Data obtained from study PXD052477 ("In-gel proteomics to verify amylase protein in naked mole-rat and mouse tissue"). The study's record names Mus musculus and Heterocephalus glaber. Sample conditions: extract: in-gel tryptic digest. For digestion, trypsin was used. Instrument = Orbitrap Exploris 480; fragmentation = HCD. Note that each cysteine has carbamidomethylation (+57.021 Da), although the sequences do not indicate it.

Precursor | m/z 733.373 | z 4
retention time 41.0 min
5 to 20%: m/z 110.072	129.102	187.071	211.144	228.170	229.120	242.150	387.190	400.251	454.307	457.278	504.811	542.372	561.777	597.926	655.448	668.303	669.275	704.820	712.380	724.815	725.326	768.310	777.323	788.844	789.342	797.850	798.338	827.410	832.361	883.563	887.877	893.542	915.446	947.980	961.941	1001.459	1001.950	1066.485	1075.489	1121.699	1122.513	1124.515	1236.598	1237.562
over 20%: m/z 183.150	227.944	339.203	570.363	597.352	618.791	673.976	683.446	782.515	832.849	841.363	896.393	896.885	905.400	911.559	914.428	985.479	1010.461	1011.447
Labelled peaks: y4 = 597.352, y5 = 712.380, y6 = 827.410, y7 = 914.428, y8 = 985.479, y9 = 1122.513, y9++ = 561.777, y10 = 1236.598, y10++ = 618.791, y12++ = 704.820, y14++ = 797.850, y15++ = 841.363, y16++ = 905.400, y17++ = 961.941, y18++ = 1010.461, y18+++ = 673.976, y20++ = 1124.515, b4 = 400.251, b5 = 457.278, b6 = 570.363, b7 = 683.446, b8 = 782.515, b9 = 911.559, b10++ = 504.811, b11 = 1121.699, y1-H2O = 129.102, y13-NH3++ = 724.815, y14-H2O++ = 788.844, y14-NH3++ = 789.342, y15-H2O++ = 832.361, y15-NH3++ = 832.849, y16-H2O++ = 896.393, y16-NH3++ = 896.885, y18-H2O++ = 1001.459, y18-NH3++ = 1001.950, y19-NH3++ = 1066.485, b9-H2O = 893.542, a7 = 655.448, a9 = 883.563, internal PI-CO = 183.150, internal EG = 187.071, internal PI = 211.144, internal VE = 229.120, internal IQ = 242.150, internal PIQ = 339.203, imm. H = 110.072
Best hit: KTVAGIIVEPIQSEGGDNHASDDFFRK
Estimated probability: 0.99
Lower-ranked matches: none in contention
PTMs: none
Elemental formula: C128H200N36O43
Cleavages seen: 18 of 26
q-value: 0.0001
Precursor neutral mass: 2929.463 Da
Stretches of unproven order: K1-A4, E14-G15, G16-D17, F24-K27